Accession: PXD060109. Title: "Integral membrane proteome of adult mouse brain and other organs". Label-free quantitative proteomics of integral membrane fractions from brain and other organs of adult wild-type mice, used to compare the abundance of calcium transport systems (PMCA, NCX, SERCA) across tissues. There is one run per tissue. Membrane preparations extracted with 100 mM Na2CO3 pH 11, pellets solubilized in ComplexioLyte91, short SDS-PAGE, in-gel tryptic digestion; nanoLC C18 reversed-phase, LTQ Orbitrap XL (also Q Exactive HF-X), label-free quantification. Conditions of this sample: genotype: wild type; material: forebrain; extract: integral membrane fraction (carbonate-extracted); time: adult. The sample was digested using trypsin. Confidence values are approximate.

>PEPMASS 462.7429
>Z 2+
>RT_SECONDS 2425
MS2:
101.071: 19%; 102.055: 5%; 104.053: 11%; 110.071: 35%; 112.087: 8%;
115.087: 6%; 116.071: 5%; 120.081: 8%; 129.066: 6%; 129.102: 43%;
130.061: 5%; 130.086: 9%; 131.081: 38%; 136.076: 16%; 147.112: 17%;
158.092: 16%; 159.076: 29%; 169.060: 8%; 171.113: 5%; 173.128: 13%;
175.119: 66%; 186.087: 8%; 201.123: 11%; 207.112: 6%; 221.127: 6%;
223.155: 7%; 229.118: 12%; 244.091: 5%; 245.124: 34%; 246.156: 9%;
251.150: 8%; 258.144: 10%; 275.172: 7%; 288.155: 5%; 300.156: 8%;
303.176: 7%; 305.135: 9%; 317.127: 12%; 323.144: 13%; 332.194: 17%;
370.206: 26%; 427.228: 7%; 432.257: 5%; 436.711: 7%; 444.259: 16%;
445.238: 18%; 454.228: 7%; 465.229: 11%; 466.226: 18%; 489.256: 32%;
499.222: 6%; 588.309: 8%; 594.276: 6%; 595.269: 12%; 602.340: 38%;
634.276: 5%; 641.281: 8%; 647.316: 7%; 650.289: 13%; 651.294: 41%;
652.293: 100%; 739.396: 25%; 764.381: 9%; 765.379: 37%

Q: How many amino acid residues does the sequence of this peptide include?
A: Length: 7 residues.

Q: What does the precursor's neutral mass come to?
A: First m/z − 1.00728, then × 2: 923.471 Da.

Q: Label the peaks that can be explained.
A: 175.119 [y1+] | 303.176 [y2+] | 489.256 [y3+] | 602.340 [y4+] | 739.396 [y5+] | 370.206 [y5++] | 186.087 [b2+] | 323.144 [b3+] | 169.060 [b2-NH3+] | 305.135 [b3-H2O+] | 158.092 [a2+] | 454.228 [precursor-NH3++] | 101.071 [immonium Q] | 110.071 [immonium H] | 112.087 [immonium R-NH3]

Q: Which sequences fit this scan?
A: {"GQHLWQR": "secure, 99%"}

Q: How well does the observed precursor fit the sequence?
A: We calculate m/z 462.7436, so the error is -1.4 ppm.

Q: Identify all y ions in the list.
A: y1, y2, y3, y4 and y5.